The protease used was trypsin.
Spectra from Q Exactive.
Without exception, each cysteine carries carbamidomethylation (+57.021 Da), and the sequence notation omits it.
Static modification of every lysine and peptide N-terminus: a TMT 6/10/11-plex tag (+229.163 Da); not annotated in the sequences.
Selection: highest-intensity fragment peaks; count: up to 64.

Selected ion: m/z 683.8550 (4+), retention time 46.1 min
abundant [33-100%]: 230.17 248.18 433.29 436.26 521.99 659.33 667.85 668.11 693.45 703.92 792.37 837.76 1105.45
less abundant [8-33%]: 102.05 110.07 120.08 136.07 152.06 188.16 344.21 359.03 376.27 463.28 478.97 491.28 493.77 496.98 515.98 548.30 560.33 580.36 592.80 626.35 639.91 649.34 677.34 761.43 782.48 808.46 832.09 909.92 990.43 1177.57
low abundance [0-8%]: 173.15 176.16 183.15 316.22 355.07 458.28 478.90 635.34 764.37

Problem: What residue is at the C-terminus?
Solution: Lysine, symbol K.

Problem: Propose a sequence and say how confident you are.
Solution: NFGEDM[Oxidation]DDERLKDLFGK
Reliability: 0.99
Alternatives: none close

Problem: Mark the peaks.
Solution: {"y1": 376.27, "y2": 433.29, "y3": 580.36, "y4": 693.45, "y7++": 639.91, "y8+++": 478.97, "y9++": 782.48, "y9+++": 521.99, "y10+++": 560.33, "b1": 344.21, "b2": 491.28, "b3": 548.30, "b4": 677.34, "b5": 792.37, "b4-H2O": 659.33, "b7-CH4SO": 990.43, "b8-CH4SO": 1105.45, "a1": 316.22, "a2": 463.28, "a4": 649.34, "a5": 764.37, "precursor-CH4SO++++": 667.85, "Imm-E": 102.05, "Imm-F": 120.08, "whole tag": 230.17, "precursor-CH4SO++++ 13C": 668.11}